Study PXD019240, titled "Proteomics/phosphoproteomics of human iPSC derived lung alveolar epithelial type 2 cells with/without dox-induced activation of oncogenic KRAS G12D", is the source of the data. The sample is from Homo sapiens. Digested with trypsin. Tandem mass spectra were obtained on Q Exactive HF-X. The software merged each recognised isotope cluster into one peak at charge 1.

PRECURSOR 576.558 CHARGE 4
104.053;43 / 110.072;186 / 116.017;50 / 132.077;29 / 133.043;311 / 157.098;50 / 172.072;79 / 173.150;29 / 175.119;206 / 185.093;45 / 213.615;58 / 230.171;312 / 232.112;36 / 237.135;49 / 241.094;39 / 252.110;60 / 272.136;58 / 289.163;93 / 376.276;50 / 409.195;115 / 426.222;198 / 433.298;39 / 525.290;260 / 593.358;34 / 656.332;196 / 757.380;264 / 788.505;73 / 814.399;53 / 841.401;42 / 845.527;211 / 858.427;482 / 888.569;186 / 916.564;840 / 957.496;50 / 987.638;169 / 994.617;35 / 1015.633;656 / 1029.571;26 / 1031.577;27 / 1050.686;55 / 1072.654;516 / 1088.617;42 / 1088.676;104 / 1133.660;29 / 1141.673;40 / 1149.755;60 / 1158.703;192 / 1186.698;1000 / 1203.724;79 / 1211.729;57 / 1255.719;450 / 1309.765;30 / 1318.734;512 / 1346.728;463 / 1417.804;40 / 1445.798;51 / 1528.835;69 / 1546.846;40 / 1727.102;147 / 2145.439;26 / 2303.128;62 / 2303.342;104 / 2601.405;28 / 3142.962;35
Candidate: [TMT6plex]-SNK[TMT6plex]GAVGNC[Carbamidomethyl]VTTMVHNR
How sure: near certain, 99%
Modified residues: a TMT 6/10/11-plex tag on the N-terminus, a TMT 6/10/11-plex tag on K3 and carbamidomethylation on C9
Elemental formula: C89[13C]8H165N29[15N]2O29S2
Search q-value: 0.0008
Protein: Centrosomal protein of 131 kDa (CEP131, Q9UPN4)
Location: 173-189
Taxon: Homo sapiens
Annotated peaks: 175.12 is y1, 289.16 is y2, 426.22 is y3, 213.62 is y3++, 525.29 is y4, 656.33 is y5, 757.38 is y6, 858.43 is y7, 957.50 is y8, 788.51 is b3, 845.53 is b4, 916.56 is b5, 1015.63 is b6, 1072.65 is b7, 1186.70 is b8, 1346.73 is b9, 1445.80 is b10, 1546.85 is b11, 272.14 is y2-NH3, 409.20 is y3-NH3, 841.40 is y7-NH3, 1528.84 is b11-H2O, 888.57 is a5, 987.64 is a6, 1158.70 is a8, 1318.73 is a9, 1417.80 is a10, 157.10 is int. VG, 172.07 is int. GN, 237.14 is int. VH, 252.11 is int. HN, 104.05 is M immonium, 110.07 is H immonium, 133.04 is C(cam) immonium, 230.17 is cleaved tag